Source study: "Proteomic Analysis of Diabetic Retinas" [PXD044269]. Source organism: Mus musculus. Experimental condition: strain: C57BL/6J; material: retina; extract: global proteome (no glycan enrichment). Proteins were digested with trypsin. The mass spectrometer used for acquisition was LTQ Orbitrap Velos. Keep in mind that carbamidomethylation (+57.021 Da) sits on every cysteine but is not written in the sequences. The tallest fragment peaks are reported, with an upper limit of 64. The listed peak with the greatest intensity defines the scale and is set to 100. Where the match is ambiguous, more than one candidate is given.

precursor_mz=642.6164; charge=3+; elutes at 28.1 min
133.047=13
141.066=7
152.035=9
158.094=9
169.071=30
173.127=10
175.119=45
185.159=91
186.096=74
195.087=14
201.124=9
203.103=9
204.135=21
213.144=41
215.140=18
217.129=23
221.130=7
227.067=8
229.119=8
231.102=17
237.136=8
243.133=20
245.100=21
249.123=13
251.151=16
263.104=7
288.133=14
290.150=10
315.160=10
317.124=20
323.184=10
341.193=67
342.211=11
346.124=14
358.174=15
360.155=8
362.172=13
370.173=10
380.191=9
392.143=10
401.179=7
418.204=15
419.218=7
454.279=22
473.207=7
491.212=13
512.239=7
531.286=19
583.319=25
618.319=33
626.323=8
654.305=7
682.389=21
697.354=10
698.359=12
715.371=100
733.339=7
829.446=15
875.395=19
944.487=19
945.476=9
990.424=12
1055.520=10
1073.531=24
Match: GQMIEFTEDCPSLQDR
Probability: 0.99
Competing matches: nothing close
Molecular formula: C79H124N22O30S2
Monoisotopic mass: 1924.8295 Da
Error: -1.1 ppm
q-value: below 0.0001
Protein: Gamma-crystallin D (Crygd, P04342)
Residues: 100-115
Protein's organism: Mus musculus
Peak labels:
158.094  a2
175.119  y1
317.124  b3
346.124  TED internal
401.179  y3-NH3
418.204  y3
531.286  y4
618.319  y5
697.354  y6-H2O
715.371  y6
875.395  y7
990.424  y8
Apparently also in the isolation window: VLEDFVEIHGK (2+, m/z 643.34): y2 204.135, y3 341.193, y5 583.319, y6 682.389, y8 944.487